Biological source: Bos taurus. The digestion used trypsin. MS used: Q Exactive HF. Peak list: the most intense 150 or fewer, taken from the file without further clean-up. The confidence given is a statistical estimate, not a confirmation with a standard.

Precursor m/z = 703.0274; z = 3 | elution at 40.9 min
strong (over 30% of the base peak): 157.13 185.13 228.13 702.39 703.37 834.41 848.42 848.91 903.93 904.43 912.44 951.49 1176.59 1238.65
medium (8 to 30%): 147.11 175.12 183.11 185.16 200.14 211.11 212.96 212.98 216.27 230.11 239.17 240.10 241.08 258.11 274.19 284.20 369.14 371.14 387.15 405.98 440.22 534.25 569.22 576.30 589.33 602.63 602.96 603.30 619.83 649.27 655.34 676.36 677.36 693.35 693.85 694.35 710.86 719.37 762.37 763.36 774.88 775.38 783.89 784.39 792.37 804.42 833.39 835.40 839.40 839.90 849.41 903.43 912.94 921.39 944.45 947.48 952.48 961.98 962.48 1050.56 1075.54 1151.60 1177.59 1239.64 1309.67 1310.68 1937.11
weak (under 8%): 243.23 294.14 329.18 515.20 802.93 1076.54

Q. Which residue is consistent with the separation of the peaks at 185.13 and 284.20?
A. It works out to 99.07, which fits valine (V) (residue mass 99.07).

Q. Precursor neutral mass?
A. M = (m/z − 1.00728) × 3 = 2106.060 Da.

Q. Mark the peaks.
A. 147.11 (y1+), 157.13 (a2+), 185.13 (b2+), 200.14 (internal VQ-CO), 228.13 (internal VQ), 230.11 (internal QE-CO), 240.10 (internal QE-H2O), 258.11 (internal QE), 284.20 (b3+), 369.14 (internal QEE-H2O), 387.15 (internal QEE), 576.30 (y10++), 589.33 (y5+), 619.83 (y11++), 655.34 (y12++), 676.36 (y6+), 677.36 (y6+ isotope), 710.86 (y13-NH3++), 719.37 (y13++), 774.88 (y14-H2O++), 783.89 (y14++), 784.39 (y14++ isotope), 804.42 (y7+), 839.40 (y15-H2O++), 839.90 (y15-H2O++ isotope), 848.42 (y15++), 848.91 (y15++ isotope), 849.41 (y15++ 2nd isotope), 903.43 (y16-H2O++), 903.93 (y16-NH3++), 904.43 (y16-NH3++ isotope), 912.44 (y16++), 912.94 (y16++ isotope), 951.49 (y8+), 952.48 (y8+ isotope), 961.98 (y17++), 962.48 (y17++ isotope), 1050.56 (y9+), 1151.60 (y10+), 1238.65 (y11+), 1309.67 (y12+), 1310.68 (y12+ isotope)

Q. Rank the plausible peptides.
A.
1. ALVQEEQASTVFQSEQGKK 99%

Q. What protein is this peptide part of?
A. Solute carrier family 12 member 3 (SLC12A3, F1MD59), residues 820 to 838.

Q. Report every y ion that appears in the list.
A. y1, y5, y6, y7, y8, y9, y10, y11, y12, y13, y14, y15, y16 and y17.

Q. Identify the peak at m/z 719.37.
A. m/z 719.37 is due to y13++, that is, the last 13 residues (QASTVFQSEQGKK), charge 2+.

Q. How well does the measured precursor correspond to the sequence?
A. With a calculated m/z of 703.0270, the error comes to +0.5 ppm.